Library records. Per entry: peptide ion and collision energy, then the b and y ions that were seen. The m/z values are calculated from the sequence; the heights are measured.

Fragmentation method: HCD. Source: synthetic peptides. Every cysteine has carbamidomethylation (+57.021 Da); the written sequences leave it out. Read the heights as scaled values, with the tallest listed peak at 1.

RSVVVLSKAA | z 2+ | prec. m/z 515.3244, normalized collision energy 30
moz: 161.092; int: 0.15; ann: y2
moz: 289.187; int: 0.17; ann: y3
moz: 327.719; int: 0.04; ann: b6^2
moz: 371.235; int: 0.06; ann: b7^2
moz: 376.219; int: 0.10; ann: y4
moz: 435.282; int: 0.11; ann: b8^2
moz: 442.277; int: 0.08; ann: b4
moz: 470.801; int: 1.00; ann: b9^2
moz: 489.303; int: 0.04; ann: y5
moz: 541.346; int: 0.35; ann: b5
moz: 588.372; int: 0.02; ann: y6
moz: 654.430; int: 0.79; ann: b6
moz: 741.462; int: 0.83; ann: b7
moz: 869.557; int: 0.23; ann: b8

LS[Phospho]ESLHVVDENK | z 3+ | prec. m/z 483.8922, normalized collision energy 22
moz: 147.113; int: 0.16; ann: y1
moz: 261.156; int: 0.41; ann: y2
moz: 281.090; int: 0.14; ann: b2
moz: 352.185; int: 0.07; ann: y6^2
moz: 374.157; int: 0.36; ann: b6^2
moz: 390.198; int: 0.14; ann: y3
moz: 420.714; int: 0.23; ann: y7^2
moz: 423.691; int: 0.21; ann: b7^2
moz: 477.256; int: 0.13; ann: y8^2
moz: 505.225; int: 0.22; ann: y4
moz: 520.772; int: 0.33; ann: y9^2
moz: 530.739; int: 0.11; ann: b9^2
moz: 585.293; int: 0.48; ann: y10^2
moz: 595.260; int: 0.06; ann: b10^2
moz: 604.294; int: 0.60; ann: y5
moz: 668.793; int: 1.00; ann: y11^2
moz: 703.362; int: 0.44; ann: y6
moz: 840.421; int: 0.09; ann: y7

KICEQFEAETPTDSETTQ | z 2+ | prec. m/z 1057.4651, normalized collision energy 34
moz: 147.076; int: 1.00; ann: y1
moz: 242.186; int: 0.04; ann: b2
moz: 248.124; int: 1.00; ann: y2
moz: 349.172; int: 0.16; ann: y3
moz: 402.217; int: 0.07; ann: b3
moz: 478.214; int: 0.03; ann: y4
moz: 531.260; int: 0.11; ann: b4
moz: 618.782; int: 0.05; ann: b10^2
moz: 659.318; int: 0.16; ann: b5
moz: 680.273; int: 0.02; ann: y6
moz: 806.387; int: 0.23; ann: b6
moz: 878.374; int: 0.46; ann: y8
moz: 935.429; int: 0.33; ann: b7
moz: 979.421; int: 0.11; ann: y9
moz: 1006.466; int: 0.30; ann: b8
moz: 1135.509; int: 0.37; ann: b9
moz: 1236.557; int: 0.50; ann: b10

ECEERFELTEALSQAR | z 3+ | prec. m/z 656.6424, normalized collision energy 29
moz: 175.119; int: 0.11; ann: y1
moz: 246.156; int: 0.09; ann: y2
moz: 287.669; int: 0.04; ann: y5^2
moz: 290.081; int: 0.08; ann: b2
moz: 374.215; int: 0.16; ann: y3
moz: 387.709; int: 0.01; ann: y7^2
moz: 426.171; int: 0.02; ann: b6^2
moz: 438.233; int: 0.02; ann: y8^2
moz: 461.247; int: 1.00; ann: y4
moz: 490.693; int: 0.09; ann: b7^2
moz: 547.235; int: 0.06; ann: b8^2
moz: 574.331; int: 0.73; ann: y5
moz: 597.758; int: 0.08; ann: b9^2
moz: 645.368; int: 0.84; ann: y6
moz: 662.280; int: 0.05; ann: b10^2
moz: 697.798; int: 0.03; ann: b11^2
moz: 704.267; int: 0.02; ann: b5
moz: 710.881; int: 0.04; ann: y12^2
moz: 774.410; int: 0.56; ann: y7
moz: 775.402; int: 0.29; ann: y13^2
moz: 839.923; int: 0.31; ann: y14^2
moz: 851.335; int: 0.04; ann: b6
moz: 875.458; int: 0.37; ann: y8
moz: 919.939; int: 0.04; ann: y15^2
moz: 980.378; int: 0.21; ann: b7
moz: 988.542; int: 0.08; ann: y9
moz: 1093.462; int: 0.15; ann: b8
moz: 1194.510; int: 0.05; ann: b9
moz: 1323.552; int: 0.04; ann: b10
moz: 1394.589; int: 0.05; ann: b11

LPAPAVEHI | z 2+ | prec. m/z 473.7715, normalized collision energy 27
moz: 132.102; int: 0.03; ann: y1
moz: 211.144; int: 0.31; ann: b2
moz: 269.161; int: 0.14; ann: y2
moz: 282.181; int: 0.18; ann: b3
moz: 333.184; int: 0.60; ann: y6^2
moz: 368.703; int: 0.07; ann: y7^2
moz: 398.203; int: 0.08; ann: y3
moz: 408.224; int: 0.11; ann: b8^2
moz: 417.229; int: 0.92; ann: y8^2
moz: 497.272; int: 0.05; ann: y4
moz: 568.309; int: 0.08; ann: y5
moz: 665.362; int: 1.00; ann: y6
moz: 678.382; int: 0.05; ann: b7
moz: 736.399; int: 0.42; ann: y7
moz: 815.441; int: 0.07; ann: b8
moz: 833.452; int: 0.20; ann: y8

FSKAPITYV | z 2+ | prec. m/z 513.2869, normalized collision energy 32
moz: 118.086; int: 0.42; ann: y1
moz: 235.108; int: 0.09; ann: b2
moz: 266.150; int: 0.05; ann: b5^2
moz: 281.150; int: 1.00; ann: y2
moz: 363.203; int: 0.15; ann: b3
moz: 373.216; int: 0.09; ann: b7^2
moz: 382.197; int: 0.06; ann: y3
moz: 434.240; int: 0.49; ann: b4
moz: 454.747; int: 0.02; ann: b8^2
moz: 531.293; int: 0.12; ann: b5
moz: 592.334; int: 0.11; ann: y5
moz: 644.377; int: 0.24; ann: b6
moz: 663.371; int: 0.03; ann: y6
moz: 745.424; int: 0.58; ann: b7
moz: 791.466; int: 0.08; ann: y7
moz: 878.498; int: 0.09; ann: y8
moz: 908.488; int: 0.10; ann: b8

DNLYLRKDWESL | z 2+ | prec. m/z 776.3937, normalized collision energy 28
moz: 132.102; int: 0.11; ann: y1
moz: 219.134; int: 0.26; ann: y2
moz: 230.077; int: 1.00; ann: b2
moz: 343.161; int: 0.47; ann: b3
moz: 506.225; int: 0.11; ann: b4
moz: 509.769; int: 0.11; ann: b8^2
moz: 602.809; int: 0.11; ann: b9^2
moz: 605.317; int: 0.16; ann: y9^2
moz: 661.859; int: 0.16; ann: y10^2
moz: 667.330; int: 0.47; ann: b10^2
moz: 710.846; int: 0.32; ann: b11^2
moz: 718.880; int: 0.42; ann: y11^2
moz: 775.410; int: 0.11; ann: b6
moz: 903.505; int: 0.11; ann: b7
moz: 933.479; int: 0.11; ann: y7
moz: 1018.532; int: 0.26; ann: b8
moz: 1046.563; int: 0.16; ann: y8
moz: 1204.611; int: 0.11; ann: b9
moz: 1209.626; int: 0.21; ann: y9

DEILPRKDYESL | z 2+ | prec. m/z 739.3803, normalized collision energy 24
moz: 245.077; int: 0.67; ann: b2
moz: 358.161; int: 1.00; ann: b3
moz: 560.803; int: 0.33; ann: y9^2
moz: 617.346; int: 0.67; ann: y10^2
moz: 630.317; int: 0.67; ann: b10^2
moz: 681.867; int: 0.67; ann: y11^2
moz: 1007.516; int: 0.67; ann: y8